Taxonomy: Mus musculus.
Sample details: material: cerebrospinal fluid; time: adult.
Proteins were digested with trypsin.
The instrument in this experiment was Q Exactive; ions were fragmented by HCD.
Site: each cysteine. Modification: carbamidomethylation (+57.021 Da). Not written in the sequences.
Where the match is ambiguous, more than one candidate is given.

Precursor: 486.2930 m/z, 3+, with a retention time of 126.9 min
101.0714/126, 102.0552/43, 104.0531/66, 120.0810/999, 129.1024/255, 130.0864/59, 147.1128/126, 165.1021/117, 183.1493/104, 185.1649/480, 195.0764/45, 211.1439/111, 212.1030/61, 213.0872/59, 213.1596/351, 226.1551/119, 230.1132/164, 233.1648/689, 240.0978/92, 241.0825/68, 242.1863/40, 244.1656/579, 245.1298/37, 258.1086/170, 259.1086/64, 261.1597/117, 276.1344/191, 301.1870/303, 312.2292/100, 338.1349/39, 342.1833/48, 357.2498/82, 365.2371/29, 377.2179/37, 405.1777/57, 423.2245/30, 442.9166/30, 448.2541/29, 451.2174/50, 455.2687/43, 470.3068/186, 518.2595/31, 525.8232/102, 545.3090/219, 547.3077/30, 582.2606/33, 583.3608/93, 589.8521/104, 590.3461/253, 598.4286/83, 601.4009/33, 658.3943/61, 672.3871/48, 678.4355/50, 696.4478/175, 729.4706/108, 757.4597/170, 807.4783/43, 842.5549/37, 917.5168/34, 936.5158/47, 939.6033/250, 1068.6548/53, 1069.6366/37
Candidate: LFQEPLMLKIPK, almost certain
Mods: none | Intensity explained: 69% | Protein match: Procathepsin L (Ctsl, P06797) | Residues: 105-116 | Species: Mus musculus | Observed mass: 1455.857 Da | Order taken from the database: L8-K9
Peak identities: 101.0714 (immonium Q), 102.0552 (immonium E), 104.0531 (immonium M), 120.0810 (immonium F), 129.1024 (y(1)-H2O), 130.0864 (y(1)-NH3), 147.1128 (y(1)), 183.1493 (internal-PL-CO), 211.1439 (internal-PL), 226.1551 (y(2)-H2O), 230.1132 (internal-QE-CO), 233.1648 (a(2)), 240.0978 (internal-QE-H2O), 242.1863 (internal-LK), 244.1656 (y(2)), 245.1298 (internal-LM), 258.1086 (internal-QE), 261.1597 (b(2)), 276.1344 (internal-FQ), 342.1833 (internal-PLM), 357.2498 (y(3)), 365.2371 (y(6) 2+), 405.1777 (internal-FQE), 455.2687 (internal-PLML), 470.3068 (y(8) 2+), 518.2595 (b(4)), 525.8232 (y(9)-H2O 2+), 583.3608 (internal-PLMLK), 589.8521 (y(10)-H2O 2+), 590.3461 (y(10)-NH3 2+), 598.4286 (y(5)), 672.3871 (y(11) 2+), 696.4478 (internal-PLMLKI), 729.4706 (y(6)), 842.5549 (y(7)), 939.6033 (y(8)), 1068.6548 (y(9))
Another precursor seems to contribute: LVVLPFPGK [z=2] - 213.1596 (b(2)), 301.1870 (y(3)), 312.2292 (b(3)), 448.2541 (y(4)), 545.3090 (y(5)), 658.3943 (y(6)), 757.4597 (y(7))